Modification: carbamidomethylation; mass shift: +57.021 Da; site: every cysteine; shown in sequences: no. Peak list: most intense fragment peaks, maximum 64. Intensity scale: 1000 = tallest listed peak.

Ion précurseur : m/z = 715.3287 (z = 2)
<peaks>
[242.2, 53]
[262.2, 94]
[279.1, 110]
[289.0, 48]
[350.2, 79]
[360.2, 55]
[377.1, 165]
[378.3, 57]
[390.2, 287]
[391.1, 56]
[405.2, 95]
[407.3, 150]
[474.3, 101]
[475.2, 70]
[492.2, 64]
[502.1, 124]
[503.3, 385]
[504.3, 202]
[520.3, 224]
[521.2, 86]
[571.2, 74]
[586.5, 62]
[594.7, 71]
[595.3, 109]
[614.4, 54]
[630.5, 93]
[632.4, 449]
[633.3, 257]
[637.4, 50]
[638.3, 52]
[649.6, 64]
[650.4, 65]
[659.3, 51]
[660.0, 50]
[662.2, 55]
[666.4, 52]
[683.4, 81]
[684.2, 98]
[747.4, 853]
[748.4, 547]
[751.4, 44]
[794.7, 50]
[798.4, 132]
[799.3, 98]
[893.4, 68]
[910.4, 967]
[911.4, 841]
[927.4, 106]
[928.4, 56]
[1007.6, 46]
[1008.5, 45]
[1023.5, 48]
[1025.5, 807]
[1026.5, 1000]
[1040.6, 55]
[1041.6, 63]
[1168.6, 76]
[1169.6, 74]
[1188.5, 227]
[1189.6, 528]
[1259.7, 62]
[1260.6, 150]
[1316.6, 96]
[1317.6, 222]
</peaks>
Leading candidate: IGAYDYDELQSR
Reliability: 0.99
Calculated mass: 1428.6521 Da
Intensity explained: 50%
Neutral mass: 1428.643 Da
Cleavage: one end was not made by the enzyme
Order not shown by the fragments: S11-R12
Peak annotations:
| m/z | ion |
|---|---|
| 910.4 | y7 |
| 747.4 | y6 |
| 1025.5 | y8 |
| 632.4 | y5 |
| 503.3 | y4 |
| 390.2 | y3 |
| 1188.5 | y9 |
| 520.3 | b5 |
| 377.1 | a4 |
| 798.4 | b7 |
| 927.4 | b8 |
| 1316.6 | y11 |
| 405.2 | b4 |
| 262.2 | y2 |
| 630.5 | y10^2 |
| 521.2 | b5 isotope |
| 683.4 | b6 |
| 1168.6 | b10 |
| 594.7 | y9^2 |
| 893.4 | y7-NH3 |
| 492.2 | a5 |
| 1259.7 | y10 |
| 928.4 | b8 isotope |
| 391.1 | y3 isotope |
| 1040.6 | b9 |
| 614.4 | y5-H2O |
| 242.2 | b3 |
| 1007.6 | y8-H2O |

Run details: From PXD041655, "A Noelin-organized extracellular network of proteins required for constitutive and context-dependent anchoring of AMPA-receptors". The study covers Mus musculus and Rattus norvegicus. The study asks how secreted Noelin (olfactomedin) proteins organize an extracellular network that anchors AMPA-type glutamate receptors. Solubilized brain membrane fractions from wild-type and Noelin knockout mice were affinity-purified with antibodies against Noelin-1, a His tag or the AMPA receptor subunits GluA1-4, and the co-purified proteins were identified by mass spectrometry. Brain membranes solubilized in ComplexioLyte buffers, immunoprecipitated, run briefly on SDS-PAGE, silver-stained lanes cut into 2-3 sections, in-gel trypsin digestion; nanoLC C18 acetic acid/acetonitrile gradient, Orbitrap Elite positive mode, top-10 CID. Sample details: method: Orbitrap Elite, nanoLC-MS/MS, CID top-10, positive; genotype: wild type; treatment: affinity purification with anti-His-tag antibody. Protein digestion was performed with trypsin. Fragmentation | CID. Expect fragment mass errors of up to 0.5 m/z.